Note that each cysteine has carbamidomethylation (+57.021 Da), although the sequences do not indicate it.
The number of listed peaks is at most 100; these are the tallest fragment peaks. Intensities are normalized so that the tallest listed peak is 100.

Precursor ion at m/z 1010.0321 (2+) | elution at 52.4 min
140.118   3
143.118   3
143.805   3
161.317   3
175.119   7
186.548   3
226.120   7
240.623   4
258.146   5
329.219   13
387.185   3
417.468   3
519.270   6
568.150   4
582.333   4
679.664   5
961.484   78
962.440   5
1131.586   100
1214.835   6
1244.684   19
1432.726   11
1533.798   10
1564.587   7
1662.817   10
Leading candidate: VSGIETSTIGIGGGTVAACLR
Reliability: 90%
Formula: C84H147N25O30S | Calculated mass: 2018.0466 Da | Intensity explained: 76% | Backbone bonds with an ion: 7 of 20 | Protein match: Diaminopimelate aminotransferase (TPE_0035, S5ZX09) | Neutral mass: 2018.050 Da | Residues the ladder does not order: V1-I4, T6-T8, G10-I11, G12-A17, A18-L20
Fragment matches: [(175.119, "y1"), (226.120, "b3-18"), (258.146, "internal-SGI"), (387.185, "internal-SGIE"), (519.270, "y4"), (961.484, "y10"), (1131.586, "y12"), (1244.684, "y13"), (1533.798, "y16"), (1662.817, "y17")]

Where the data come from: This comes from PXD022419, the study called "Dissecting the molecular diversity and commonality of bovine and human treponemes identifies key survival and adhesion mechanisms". Conditions of this sample: organism: Treponema pedis; material: cell pellet. Proteins were subjected to digestion with trypsin. Recorded on Q Exactive.